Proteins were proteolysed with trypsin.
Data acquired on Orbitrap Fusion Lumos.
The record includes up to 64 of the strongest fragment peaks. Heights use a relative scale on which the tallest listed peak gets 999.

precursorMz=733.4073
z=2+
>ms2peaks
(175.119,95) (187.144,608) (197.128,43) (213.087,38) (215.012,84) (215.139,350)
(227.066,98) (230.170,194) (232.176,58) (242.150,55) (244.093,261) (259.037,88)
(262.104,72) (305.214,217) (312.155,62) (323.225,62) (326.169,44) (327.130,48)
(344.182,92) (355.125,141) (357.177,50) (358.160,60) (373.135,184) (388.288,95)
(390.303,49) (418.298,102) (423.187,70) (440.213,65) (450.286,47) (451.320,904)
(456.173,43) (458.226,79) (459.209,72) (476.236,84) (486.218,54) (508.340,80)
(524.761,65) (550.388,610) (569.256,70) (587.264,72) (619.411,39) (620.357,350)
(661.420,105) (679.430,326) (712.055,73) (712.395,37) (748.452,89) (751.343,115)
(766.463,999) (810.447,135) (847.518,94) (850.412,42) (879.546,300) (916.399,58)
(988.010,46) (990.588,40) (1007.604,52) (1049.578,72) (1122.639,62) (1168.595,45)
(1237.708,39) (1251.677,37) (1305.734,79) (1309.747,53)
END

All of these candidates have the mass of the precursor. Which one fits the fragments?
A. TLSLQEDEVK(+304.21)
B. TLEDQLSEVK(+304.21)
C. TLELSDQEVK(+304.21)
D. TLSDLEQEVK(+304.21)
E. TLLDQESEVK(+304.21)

Chosen: B (TLEDQLSEVK(+304.21)). Looking at matched b and y ions, we get 5 for A, 12 for B, 7 for C, 5 for D and 6 for E.

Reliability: very high
Interpreted peaks: 187.144: a2 | 197.128: b2-H2O | 215.139: b2 | 242.150: int. QL | 244.093: int. DQ | 305.214: tag ion | 326.169: b3-H2O | 344.182: b3 | 355.125: int. EDQ-H2O | 357.177: int. DQL | 358.160: int. LED | 373.135: int. EDQ | 451.320: y1 | 458.226: int. QLSE | 459.209: b4 | 486.218: int. LEDQ | 550.388: y2 | 569.256: b5-H2O | 587.264: b5 | 661.420: y3-H2O | 679.430: y3 | 748.452: y4-H2O | 766.463: y4 | 879.546: y5 | 990.588: y6-NH3 | 1007.604: y6 | 1122.639: y7 | 1251.677: y8